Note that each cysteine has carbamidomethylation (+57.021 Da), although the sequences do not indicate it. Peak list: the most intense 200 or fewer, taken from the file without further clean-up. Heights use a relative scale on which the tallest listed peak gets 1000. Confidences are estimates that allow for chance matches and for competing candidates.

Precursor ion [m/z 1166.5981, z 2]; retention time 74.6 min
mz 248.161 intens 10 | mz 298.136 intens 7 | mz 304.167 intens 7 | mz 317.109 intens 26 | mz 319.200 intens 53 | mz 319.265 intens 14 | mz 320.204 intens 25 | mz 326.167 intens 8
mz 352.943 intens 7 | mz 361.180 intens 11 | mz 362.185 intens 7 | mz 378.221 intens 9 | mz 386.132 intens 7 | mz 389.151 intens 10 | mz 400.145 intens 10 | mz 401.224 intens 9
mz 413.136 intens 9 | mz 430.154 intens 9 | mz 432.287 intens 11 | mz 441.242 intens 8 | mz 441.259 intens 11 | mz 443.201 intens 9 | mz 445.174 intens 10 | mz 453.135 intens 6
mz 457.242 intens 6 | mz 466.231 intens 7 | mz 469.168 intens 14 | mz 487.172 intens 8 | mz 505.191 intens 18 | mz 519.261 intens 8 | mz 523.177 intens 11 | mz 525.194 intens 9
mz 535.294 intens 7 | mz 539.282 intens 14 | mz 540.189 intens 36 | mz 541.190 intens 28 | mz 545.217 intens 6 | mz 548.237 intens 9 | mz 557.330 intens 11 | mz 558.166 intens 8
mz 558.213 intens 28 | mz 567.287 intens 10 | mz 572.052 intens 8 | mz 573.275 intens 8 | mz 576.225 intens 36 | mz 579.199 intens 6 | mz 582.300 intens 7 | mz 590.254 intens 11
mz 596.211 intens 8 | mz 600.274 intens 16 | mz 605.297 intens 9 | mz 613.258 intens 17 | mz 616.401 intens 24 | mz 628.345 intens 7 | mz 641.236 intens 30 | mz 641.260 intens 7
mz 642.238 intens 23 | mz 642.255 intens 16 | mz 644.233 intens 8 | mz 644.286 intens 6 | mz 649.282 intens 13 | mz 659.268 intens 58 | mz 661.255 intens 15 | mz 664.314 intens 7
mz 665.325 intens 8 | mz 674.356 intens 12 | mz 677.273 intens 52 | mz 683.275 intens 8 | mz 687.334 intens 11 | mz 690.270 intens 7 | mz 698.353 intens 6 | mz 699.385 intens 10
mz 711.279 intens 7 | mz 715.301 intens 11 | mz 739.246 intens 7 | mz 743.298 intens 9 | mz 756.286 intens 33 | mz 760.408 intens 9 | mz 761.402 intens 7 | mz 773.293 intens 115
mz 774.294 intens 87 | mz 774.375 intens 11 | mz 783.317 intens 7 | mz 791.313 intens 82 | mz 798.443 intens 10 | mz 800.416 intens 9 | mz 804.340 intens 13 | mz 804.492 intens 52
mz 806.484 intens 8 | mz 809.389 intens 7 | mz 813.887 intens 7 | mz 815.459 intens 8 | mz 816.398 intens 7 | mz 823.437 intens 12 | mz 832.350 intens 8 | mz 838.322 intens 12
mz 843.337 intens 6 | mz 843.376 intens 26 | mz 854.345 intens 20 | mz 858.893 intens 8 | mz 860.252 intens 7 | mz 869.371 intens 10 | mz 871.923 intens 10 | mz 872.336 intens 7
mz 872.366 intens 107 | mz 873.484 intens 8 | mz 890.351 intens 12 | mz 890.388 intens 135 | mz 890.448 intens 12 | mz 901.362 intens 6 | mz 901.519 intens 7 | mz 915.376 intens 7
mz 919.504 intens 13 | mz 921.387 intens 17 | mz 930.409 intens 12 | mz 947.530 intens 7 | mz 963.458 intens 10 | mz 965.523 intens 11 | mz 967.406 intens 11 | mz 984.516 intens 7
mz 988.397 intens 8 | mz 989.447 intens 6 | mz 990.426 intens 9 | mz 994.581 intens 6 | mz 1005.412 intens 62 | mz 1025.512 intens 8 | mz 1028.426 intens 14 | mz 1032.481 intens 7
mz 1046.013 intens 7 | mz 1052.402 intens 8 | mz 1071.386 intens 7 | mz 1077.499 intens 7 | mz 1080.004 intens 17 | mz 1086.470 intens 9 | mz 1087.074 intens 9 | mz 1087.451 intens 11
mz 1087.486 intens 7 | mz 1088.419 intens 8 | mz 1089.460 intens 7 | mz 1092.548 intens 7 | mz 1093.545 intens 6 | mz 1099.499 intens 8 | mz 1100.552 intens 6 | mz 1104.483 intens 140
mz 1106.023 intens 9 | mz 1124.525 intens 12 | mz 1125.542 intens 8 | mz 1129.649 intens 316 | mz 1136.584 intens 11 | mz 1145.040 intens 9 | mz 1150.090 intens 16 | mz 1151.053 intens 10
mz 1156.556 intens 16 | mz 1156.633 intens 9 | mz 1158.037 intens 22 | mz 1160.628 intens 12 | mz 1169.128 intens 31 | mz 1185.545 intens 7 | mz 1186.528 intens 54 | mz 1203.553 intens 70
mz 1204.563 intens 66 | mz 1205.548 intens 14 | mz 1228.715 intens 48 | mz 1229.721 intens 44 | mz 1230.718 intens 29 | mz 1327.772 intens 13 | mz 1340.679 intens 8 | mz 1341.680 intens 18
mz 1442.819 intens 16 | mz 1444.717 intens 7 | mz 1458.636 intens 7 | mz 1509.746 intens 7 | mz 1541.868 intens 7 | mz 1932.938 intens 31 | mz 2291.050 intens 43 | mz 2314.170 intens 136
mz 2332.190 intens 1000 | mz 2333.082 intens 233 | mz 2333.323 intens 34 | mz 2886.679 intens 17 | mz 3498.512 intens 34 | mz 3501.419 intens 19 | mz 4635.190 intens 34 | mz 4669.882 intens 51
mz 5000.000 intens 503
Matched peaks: precursor 2332.19, y11 1129.65, b11 1104.48, b9 890.39, b8-H2O 773.29, b9-H2O 872.37, b8-H2O isotope 774.29, b8 791.31, b12 1203.55, b12 isotope 1204.56, b10 1005.41, b7-H2O 659.27, b12-NH3 1186.53, y3 319.20, y8 804.49, b7 677.27, y12 1228.72, y12 isotope 1229.72, b6 576.23, y12 2nd isotope 1230.72, b6-H2O 558.21, b3 317.11, y3 isotope 320.20, y6 616.40, b5 505.19, y14 1442.82, y13 1327.77, y9 919.50, a7 649.28, y4 432.29, b11-NH3 1087.45, y2 248.16, b11-H2O 1086.47, b10-NH3 988.40, b5-H2O 487.17, b12-H2O 1185.55, b4-H2O 386.13, y15 1541.87
Suggested sequence: SNDSTATNVDVVPLDSTALIATK [99%]
Modified residues: none; Chemical formula: C98H166N26O39; Calculated mass: 2331.1805 Da; Error: +0.5 ppm; Explained intensity: 53%; Neutral mass: 2331.182 Da; Order not fixed by the main ion series: S1-D3, S4-T5, P13-L14, S16-T17, A18-L19, T22-K23

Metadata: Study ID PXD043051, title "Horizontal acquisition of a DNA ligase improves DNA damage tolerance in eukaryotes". Taxon: Adineta vaga. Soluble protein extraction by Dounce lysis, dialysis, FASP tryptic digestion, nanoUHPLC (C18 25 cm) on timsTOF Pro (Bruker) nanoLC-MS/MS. Sample conditions: material: whole animal soluble protein extract. Enzyme used for proteolysis: trypsin. Which instrument? timsTOF Pro.